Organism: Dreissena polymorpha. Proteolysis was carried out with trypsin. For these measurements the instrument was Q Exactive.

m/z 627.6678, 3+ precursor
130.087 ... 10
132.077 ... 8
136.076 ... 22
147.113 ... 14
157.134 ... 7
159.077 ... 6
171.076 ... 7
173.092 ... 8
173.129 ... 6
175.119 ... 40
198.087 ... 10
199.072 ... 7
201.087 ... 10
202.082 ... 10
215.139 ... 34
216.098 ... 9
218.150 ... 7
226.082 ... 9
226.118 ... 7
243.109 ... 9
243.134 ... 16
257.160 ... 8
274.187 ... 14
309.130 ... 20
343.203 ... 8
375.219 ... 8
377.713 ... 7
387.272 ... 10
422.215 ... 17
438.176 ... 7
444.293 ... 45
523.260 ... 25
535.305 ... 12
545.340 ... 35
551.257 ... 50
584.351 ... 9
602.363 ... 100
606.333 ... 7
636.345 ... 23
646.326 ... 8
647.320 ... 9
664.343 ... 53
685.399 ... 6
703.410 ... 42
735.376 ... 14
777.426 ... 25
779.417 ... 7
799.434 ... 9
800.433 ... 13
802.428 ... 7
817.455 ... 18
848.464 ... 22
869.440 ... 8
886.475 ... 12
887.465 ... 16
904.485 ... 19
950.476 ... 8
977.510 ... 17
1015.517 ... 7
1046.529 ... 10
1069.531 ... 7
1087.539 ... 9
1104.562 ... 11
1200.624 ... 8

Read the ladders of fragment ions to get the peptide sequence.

A precursor at m/z 627.6678 with charge 3+ means a neutral mass of 1879.982 Da.

y series (read from the C-terminus; start 19.018, water plus a proton):
y1 175.119: +156.101 = R
y2 274.187: +99.068 = V
y3 387.272: +113.085 = L/I
y4 444.293: +57.021 = G
y5 545.340: +101.047 = T
y6 602.363: +57.023 = G
y7 703.410: +101.047 = T
y8 817.455: +114.045 = N
y9 904.485: +87.030 = S
y11 1104.562: +200.077 = perhaps A + E (order unknown)
Last y ion to whole peptide (MH+): 776.43 = an unresolved gap

b ions read from the N-terminal end; the starting point is a proton (1.007):
b2 243.134: +242.127 = perhaps E + L/I, or K + N (order unknown)
b? 551.257: +308.123 = an unresolved gap
b? 664.343: +113.086 = L/I
b? 777.426: +113.083 = L/I
b? 848.464: +71.038 = A
b? 977.510: +129.046 = E

These steps get as far as {242.127}{308.123}LLAESNTGTGLVR, leaving the gaps open. Read L as L or I.

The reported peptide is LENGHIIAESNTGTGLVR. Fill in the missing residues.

242.127 = LE (calculated 242.127)
308.123 = NGH (calculated 308.123)
Its calculated mass is 1879.975 Da, and the precursor gives 1879.982.

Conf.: 99%
Peak assignments: 175.119 [y1]; 274.187 [y2]; 387.272 [y3]; 444.293 [y4]; 545.340 [y5]; 602.363 [y6]; 703.410 [y7]; 817.455 [y8]; 904.485 [y9]; 1104.562 [y11]; 243.134 [b2]; 551.257 [b5]; 664.343 [b6]; 777.426 [b7]; 848.464 [b8]; 977.510 [b9]; 257.160 [y2-NH3]; 584.351 [y6-H2O]; 685.399 [y7-H2O]; 343.203 [y7-H2O²⁺]; 800.433 [y8-NH3]; 886.475 [y9-H2O]; 887.465 [y9-NH3]; 1015.517 [y10-H2O]; 1087.539 [y11-NH3]; 1200.624 [y12-NH3]; 646.326 [b6-H2O]; 647.320 [b6-NH3]; 1046.529 [b10-H2O]; 215.139 [a2]; 523.260 [a5]; 636.345 [a6]; 159.077 [TG internal]; 173.092 [AE-CO internal]; 198.087 [NT-H2O internal]; 201.087 [AE internal]; 202.082 [SN internal]; 216.098 [NT internal]; 309.130 [NGH internal]; 422.215 [NGHI internal]; 438.176 [ENGH internal]